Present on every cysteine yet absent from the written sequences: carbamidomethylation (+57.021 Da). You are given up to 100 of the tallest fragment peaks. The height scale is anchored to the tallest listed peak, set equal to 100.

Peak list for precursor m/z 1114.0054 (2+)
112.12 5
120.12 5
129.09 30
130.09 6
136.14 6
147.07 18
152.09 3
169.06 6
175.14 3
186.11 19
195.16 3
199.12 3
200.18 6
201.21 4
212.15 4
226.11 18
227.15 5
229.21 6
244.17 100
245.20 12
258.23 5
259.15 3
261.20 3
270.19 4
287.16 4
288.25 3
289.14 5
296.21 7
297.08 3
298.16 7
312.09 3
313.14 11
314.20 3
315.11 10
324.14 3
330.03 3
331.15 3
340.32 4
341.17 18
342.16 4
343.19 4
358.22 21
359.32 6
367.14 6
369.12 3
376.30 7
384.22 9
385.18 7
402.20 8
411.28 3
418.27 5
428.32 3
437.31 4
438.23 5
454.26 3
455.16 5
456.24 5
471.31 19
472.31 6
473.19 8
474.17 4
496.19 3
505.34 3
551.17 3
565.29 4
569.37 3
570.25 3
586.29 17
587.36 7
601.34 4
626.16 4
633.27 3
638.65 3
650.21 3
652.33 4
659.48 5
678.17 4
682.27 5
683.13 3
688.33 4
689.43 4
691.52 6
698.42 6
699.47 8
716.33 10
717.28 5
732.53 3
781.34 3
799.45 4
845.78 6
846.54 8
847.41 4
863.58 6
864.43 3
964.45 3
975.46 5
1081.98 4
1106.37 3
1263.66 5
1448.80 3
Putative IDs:
#1 ANESAKDM[Oxidation]TCQEFIDLNPK (prob. 0.99)
Modifications: oxidation on M8
Calculated monoisotopic mass: 2225.9933 Da
Explained intensity: 60%
Backbone bonds with an ion: 15 of 18
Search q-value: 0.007
Protein match: Acid stress chaperone HdeB (hdeB, P0AET2)
Residues: 30-48
Species: Escherichia coli
Measured neutral mass: 2225.996 Da
Peptide ends: one end was not made by the enzyme
Peak identities:
| m/z | ion |
|---|---|
| 120.12 | immonium F |
| 129.09 | y1-H2O |
| 147.07 | y1 |
| 169.06 | b2-NH3 |
| 186.11 | b2 |
| 226.11 | y2-H2O |
| 244.17 | y2 |
| 287.16 | a3 |
| 298.16 | b3-NH3 |
| 315.11 | b3 |
| 341.17 | y3-NH3 |
| 358.22 | y3 |
| 359.32 | y3 isotope |
| 384.22 | b4-H2O |
| 402.20 | b4 |
| 454.26 | y4-NH3 |
| 455.16 | b5-H2O |
| 456.24 | b5-NH3 |
| 471.31 | y4 |
| 472.31 | y4 isotope |
| 473.19 | b5 |
| 569.37 | y5-NH3 |
| 586.29 | y5 |
| 587.36 | y5 isotope |
| 601.34 | b6 |
| 688.33 | a7 |
| 698.42 | b7-H2O |
| 699.47 | y6 |
| 716.33 | b7 |
| 717.28 | b7 isotope |
| 846.54 | y7 |
| 847.41 | y7 isotope |
| 964.45 | b9 |
| 975.46 | y8 |
| 1106.37 | b10-H2O |
| 1263.66 | y10 |

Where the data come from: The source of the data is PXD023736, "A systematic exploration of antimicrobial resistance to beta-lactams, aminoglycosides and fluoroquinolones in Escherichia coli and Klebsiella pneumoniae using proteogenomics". The sample derives from Escherichia coli. Sample details: material: cell pellet; medium: Mueller-Hinton II broth; time: overnight culture. Proteolysis was carried out with trypsin. Instrument: Orbitrap Fusion Lumos; fragmentation: HCD. Low-resolution MS/MS; allow 0.5 m/z on fragment masses.